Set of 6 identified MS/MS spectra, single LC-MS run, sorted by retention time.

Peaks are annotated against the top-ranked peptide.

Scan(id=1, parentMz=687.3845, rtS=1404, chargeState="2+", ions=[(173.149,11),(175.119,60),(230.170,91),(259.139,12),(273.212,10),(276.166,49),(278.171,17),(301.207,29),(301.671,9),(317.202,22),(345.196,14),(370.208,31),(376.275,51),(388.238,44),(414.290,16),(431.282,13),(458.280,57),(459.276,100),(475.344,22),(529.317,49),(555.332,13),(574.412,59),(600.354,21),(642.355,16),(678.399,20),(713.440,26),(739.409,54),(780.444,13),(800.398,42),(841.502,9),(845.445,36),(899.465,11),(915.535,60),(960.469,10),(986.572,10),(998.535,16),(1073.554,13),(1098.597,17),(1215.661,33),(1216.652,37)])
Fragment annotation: {"y1": 175.119, "whole tag": 230.170, "y2-NH3": 259.139, "a1": 273.212, "y2": 276.166, "b1": 301.207, "internal-IQQ": 370.208, "b2": 414.290, "b3": 529.317, "b4": 600.354, "b5": 713.440, "b6": 841.502, "y7": 845.445, "y8": 960.469, "y9": 1073.554, "b8": 1098.597}
Potential peptides:
  (+229.16)-AIDAIQQETR	almost certain
Molecular formula: C55[13C]4H101N16[15N]O20 | Observed mass: 1372.754 Da
Apparently also in the isolation window: (+229.16)-SAAPEDVVK(+229.16)/2 at m/z 687.41, with y1 376.275, b2 388.238, b3 459.276, y2 475.344, y3 574.412, b6 800.398, b7 899.465, y6 915.535, y7 986.572, b8 998.535

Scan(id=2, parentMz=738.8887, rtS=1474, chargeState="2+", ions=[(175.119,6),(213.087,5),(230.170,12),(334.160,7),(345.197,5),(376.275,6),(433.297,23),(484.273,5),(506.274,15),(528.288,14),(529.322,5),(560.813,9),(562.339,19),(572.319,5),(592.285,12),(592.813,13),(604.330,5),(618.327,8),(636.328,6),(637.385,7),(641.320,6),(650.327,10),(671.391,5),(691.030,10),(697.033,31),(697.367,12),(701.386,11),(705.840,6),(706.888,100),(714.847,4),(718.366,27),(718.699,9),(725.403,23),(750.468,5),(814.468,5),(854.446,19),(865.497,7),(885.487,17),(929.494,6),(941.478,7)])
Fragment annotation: {"y1": 175.119, "whole tag": 230.170, "b1": 345.197, "y5-CH4SO": 528.288, "b4": 572.319, "y5": 592.285, "b5": 671.391, "precursor-CH4SO++": 706.888, "b7": 885.487}
Potential peptides:
  (+229.16)-DGAVVVDVGM(+15.99)NR	highly likely
Molecular formula: C58[13C]4H106N17[15N]O21S | Observed mass: 1475.763 Da

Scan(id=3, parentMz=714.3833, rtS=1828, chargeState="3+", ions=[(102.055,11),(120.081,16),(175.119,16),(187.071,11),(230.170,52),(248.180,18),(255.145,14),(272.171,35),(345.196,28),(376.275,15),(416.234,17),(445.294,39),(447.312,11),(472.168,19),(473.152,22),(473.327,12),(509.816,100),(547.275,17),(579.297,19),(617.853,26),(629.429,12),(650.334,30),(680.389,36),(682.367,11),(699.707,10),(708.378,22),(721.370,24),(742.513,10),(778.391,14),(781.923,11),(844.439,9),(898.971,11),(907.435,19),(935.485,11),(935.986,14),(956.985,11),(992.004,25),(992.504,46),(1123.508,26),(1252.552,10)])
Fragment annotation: {"imm. E": 102.055, "imm. F": 120.081, "y1": 175.119, "internal-GE": 187.071, "whole tag": 230.170, "y2-NH3": 255.145, "y2": 272.171, "b1": 345.196, "b2": 416.234, "y5++": 445.294, "y6++": 509.816, "b3": 579.297, "y8++": 617.853, "y3": 629.429, "b4": 650.334, "y9++": 682.367, "precursor-H2O+++": 708.378, "b5": 721.370, "y4": 742.513, "b6": 778.391, "y12++": 781.923, "y14++": 898.971, "b7": 907.435, "b13++": 935.485, "b13++ iso1": 935.986, "b9": 1123.508, "b10": 1252.552}
Potential peptides:
  (+229.16)-DAYAAGETDEFIK(+229.16)PR	almost certain
Molecular formula: C90[13C]8H151N21[15N]2O30 | Observed mass: 2140.128 Da

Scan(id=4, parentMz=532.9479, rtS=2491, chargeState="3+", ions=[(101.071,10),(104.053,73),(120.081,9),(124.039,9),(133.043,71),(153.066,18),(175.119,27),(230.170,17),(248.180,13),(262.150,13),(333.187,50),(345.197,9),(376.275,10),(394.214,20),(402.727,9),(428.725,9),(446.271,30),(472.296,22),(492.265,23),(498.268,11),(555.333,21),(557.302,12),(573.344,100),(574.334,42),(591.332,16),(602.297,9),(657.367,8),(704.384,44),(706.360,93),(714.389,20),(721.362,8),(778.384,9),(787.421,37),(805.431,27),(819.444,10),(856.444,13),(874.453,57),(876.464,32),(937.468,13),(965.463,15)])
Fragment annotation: {"imm. Q": 101.071, "imm. M": 104.053, "imm. F": 120.081, "y1": 175.119, "whole tag": 230.170, "y2": 262.150, "y3": 333.187, "b1": 345.197, "y4": 446.271, "b2": 492.265, "y5-NH3": 557.302, "y5": 574.334, "b3": 591.332, "y6-CH4SO": 657.367, "b4": 706.360, "y7-CH4SO": 714.389, "y6": 721.362, "y7": 778.384, "b5": 819.444, "b6": 876.464}
Potential peptides:
  (+229.16)-DFVDLGM(+15.99)QIASR	almost certain
Molecular formula: C66[13C]4H114N17[15N]O22S | Observed mass: 1595.822 Da

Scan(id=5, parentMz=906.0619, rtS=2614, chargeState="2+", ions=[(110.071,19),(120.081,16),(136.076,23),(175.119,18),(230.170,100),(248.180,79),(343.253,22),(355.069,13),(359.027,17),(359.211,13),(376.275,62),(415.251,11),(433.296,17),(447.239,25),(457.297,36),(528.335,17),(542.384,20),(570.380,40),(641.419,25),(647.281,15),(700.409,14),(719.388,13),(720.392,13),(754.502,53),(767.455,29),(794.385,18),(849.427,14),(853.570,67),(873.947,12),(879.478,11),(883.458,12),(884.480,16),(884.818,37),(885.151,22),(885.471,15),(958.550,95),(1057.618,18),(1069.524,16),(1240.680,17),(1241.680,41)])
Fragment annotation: {"whole tag": 230.170, "y1": 376.275, "b2": 415.251, "y2": 433.296, "b3": 528.335, "b4": 641.419, "b5": 754.502, "b6": 853.570, "y8": 958.550, "y9": 1057.618}
Potential peptides:
  (+229.16)-GQLLLVPGQSGVGK(+229.16)	almost certain
Molecular formula: C76[13C]8H145N19[15N]2O22 | Observed mass: 1810.109 Da

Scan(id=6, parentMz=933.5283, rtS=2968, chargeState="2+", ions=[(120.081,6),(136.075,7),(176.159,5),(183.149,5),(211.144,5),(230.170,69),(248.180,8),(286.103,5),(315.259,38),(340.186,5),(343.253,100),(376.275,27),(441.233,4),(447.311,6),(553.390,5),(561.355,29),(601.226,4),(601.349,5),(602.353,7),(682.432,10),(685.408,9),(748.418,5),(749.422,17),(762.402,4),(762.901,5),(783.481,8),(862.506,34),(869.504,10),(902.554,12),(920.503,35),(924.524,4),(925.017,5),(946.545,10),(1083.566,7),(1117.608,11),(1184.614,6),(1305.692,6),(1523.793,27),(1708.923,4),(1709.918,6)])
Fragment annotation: {"imm. F": 120.081, "imm. Y": 136.075, "internal-PL-CO": 183.149, "internal-PL": 211.144, "whole tag": 230.170, "a1": 315.259, "internal-PLE": 340.186, "b1": 343.253, "y1": 376.275, "internal-PLET": 441.233, "y2": 447.311, "b3": 553.390, "y3": 561.355, "b4": 682.432, "y11++": 762.402, "y11++ iso1": 762.901, "b5": 783.481, "y6": 920.503, "precursor-H2O++": 924.524, "precursor-NH3++": 925.017, "b6": 946.545, "y7": 1083.566, "y8": 1184.614, "b9": 1305.692, "y11": 1523.793}
Potential peptides:
  (+229.16)-LPLETYPFDNAK(+229.16)	almost certain
Molecular formula: C82[13C]8H138N16[15N]2O24 | Observed mass: 1865.042 Da

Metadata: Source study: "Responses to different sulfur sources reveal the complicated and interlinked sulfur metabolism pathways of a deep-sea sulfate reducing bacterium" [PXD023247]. Taxonomy: Oceanidesulfovibrio marinus. The sample: run type: fraction series; strain: CS1; material: cells. For digestion, trypsin was used. Instrument used: Q Exactive Plus. Fragmentation used: HCD.